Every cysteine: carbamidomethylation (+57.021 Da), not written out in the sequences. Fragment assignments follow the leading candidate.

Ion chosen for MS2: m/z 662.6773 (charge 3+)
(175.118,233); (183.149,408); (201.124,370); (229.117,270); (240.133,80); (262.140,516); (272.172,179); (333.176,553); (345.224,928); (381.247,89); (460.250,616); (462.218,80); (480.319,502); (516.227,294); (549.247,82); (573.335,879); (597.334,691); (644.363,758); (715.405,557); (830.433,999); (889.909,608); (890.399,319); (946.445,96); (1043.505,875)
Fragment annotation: 175.118 -> y1; 201.124 -> DI-CO internal; 229.117 -> DI internal; 345.224 -> y3; 381.247 -> b4; 460.250 -> y4; 480.319 -> b5; 573.335 -> y5; 644.363 -> y6; 715.405 -> y7; 830.433 -> y8; 1043.505 -> b10
What it could be:
1) APVLVFDDADIDAAIDGIR - confident, 99%
Molecular formula: C88H140N22O30; Theoretical neutral mass: 1985.0106 Da; Mass error: -0.3 ppm; Bond coverage: 10 of 18; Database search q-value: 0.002; From protein: Medium chain aldehyde dehydrogenase (patD, Q88MT7); Taxon: Pseudomonas putida; Residues the ladder does not order: A1-L4, F6-D10, G17-I18

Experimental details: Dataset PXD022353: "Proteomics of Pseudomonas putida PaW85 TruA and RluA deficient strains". Sample species: Pseudomonas putida KT2440. Sample conditions: strain: PaW85 (KT2440 isogenic); material: whole cells; genotype: rluA deletion; medium: M9 glucose + casamino acids; time: mid-log phase. The enzyme used for digestion was trypsin. Run on LTQ Orbitrap XL.